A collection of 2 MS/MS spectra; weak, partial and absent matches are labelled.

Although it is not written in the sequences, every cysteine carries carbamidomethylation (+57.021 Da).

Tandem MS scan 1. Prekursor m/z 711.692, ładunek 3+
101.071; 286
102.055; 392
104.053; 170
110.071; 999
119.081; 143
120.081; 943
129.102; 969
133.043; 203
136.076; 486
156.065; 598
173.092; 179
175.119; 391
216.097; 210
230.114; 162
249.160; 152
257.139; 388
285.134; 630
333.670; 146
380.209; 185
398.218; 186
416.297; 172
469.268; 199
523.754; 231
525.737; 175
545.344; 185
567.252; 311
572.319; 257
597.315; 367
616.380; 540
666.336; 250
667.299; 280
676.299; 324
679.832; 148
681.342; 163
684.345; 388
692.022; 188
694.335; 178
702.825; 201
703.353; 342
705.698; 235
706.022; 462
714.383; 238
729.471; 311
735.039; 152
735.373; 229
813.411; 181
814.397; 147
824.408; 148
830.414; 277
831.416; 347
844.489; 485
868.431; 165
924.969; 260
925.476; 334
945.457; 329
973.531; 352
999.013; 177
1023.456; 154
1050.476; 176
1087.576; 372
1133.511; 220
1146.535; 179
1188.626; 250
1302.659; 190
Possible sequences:
  HFLAQSFNTNEDLAEKLR - 75%
  another sequence or form - 25%
Marked peaks: imm Q (101.071); imm E (102.055); imm H (110.071); imm F (120.081); y1 (175.119); QS internal (216.097); a2 (257.139); b2 (285.134); b6-H2O²⁺ (333.670); b3-H2O (380.209); b3 (398.218); y3 (416.297); b9²⁺ (523.754); y4 (545.344); b5 (597.315); y5 (616.380); b6-H2O (666.336); b6 (684.345); p-H2O³⁺ (705.698); p-NH3³⁺ (706.022); y6 (729.471); b7-H2O (813.411); b7-NH3 (814.397); y14-NH3²⁺ (824.408); b7 (831.416); y7 (844.489); y15²⁺ (868.431); y16²⁺ (924.969); y16²⁺ 13C (925.476); b8 (945.457); y8 (973.531); y9 (1087.576); y10 (1188.626); y11 (1302.659)

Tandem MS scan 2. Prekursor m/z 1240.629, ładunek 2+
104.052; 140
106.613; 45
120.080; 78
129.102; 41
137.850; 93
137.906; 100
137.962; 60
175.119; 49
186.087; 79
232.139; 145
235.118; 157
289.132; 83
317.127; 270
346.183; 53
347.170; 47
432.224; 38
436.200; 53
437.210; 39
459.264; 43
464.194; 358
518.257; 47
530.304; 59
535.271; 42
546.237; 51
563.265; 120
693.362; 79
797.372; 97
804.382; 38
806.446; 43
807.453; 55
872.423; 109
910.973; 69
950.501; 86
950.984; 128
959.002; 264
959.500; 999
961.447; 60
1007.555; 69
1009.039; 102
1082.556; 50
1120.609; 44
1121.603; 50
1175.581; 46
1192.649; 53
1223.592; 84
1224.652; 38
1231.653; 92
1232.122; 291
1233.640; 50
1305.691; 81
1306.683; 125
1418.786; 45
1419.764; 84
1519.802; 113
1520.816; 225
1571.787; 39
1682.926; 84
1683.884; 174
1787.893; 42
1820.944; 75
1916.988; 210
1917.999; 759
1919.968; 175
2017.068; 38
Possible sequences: none found

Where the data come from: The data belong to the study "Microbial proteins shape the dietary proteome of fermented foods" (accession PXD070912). Metaproteomic survey of 17 fermented foods, each analysed in triplicate, to measure how much microbial protein contributes to the food proteome. This subset holds three tempeh runs. Proteins were proteolysed with trypsin. Mass spectrometer: Orbitrap Exploris 480. Fragmentation method: HCD.